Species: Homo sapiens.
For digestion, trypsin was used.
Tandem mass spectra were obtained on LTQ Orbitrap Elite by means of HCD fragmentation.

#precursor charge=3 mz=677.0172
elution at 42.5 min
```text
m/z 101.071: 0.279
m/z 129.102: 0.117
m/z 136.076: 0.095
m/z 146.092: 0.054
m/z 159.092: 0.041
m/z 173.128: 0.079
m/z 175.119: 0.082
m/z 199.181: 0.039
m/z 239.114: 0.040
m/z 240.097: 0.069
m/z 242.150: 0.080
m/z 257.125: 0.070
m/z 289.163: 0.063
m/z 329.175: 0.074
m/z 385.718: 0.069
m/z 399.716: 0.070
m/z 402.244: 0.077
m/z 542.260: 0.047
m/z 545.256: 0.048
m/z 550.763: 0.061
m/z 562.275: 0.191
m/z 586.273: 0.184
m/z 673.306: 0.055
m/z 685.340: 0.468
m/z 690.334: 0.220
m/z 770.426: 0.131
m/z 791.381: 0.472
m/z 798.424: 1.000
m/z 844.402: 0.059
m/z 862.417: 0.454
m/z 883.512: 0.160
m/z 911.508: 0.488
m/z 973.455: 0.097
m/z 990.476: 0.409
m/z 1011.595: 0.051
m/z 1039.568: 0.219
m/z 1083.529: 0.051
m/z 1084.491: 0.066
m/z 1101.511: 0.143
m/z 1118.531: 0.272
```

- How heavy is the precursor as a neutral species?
  Computed: 2028.030 Da. Method: (m/z − 1.00728) × 3.

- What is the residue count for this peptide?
  The peptide is 17 residues long.

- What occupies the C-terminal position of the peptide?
  That is arginine (R).

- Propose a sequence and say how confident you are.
  AGRWDVLIQQATQC[Carbamidomethyl]LNR
Estimated probability: 0.99

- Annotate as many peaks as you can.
  175.119 [y1 +R], 289.163 [y2 +N], 402.244 [y3 +L], 562.275 [y4 +C[Carbamidomethyl]], 690.334 [y5 +Q], 791.381 [y6 +T], 862.417 [y7 +A], 990.476 [y8 +Q], 1118.531 [y9 +Q], 586.273 [b5], 685.340 [b6 +V], 798.424 [b7 +L], 399.716 [b7^2+], 911.508 [b8 +I], 1039.568 [b9 +Q], 673.306 [y5-NH3], 844.402 [y7-H2O], 973.455 [y8-NH3], 1101.511 [y9-NH3], 550.763 [y9-H2O^2+], 101.071 [a2], 770.426 [a7], 883.512 [a8], 242.150 [int(IQ)], 257.125 [int(QQ)], 159.092 [imm. W]

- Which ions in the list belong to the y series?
  y1, y2, y3, y4, y5, y6, y7, y8 and y9.

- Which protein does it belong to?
  Heterogeneous nuclear ribonucleoprotein U-like protein 1 (HNRNPUL1, Q9BUJ2), residues 474 to 490.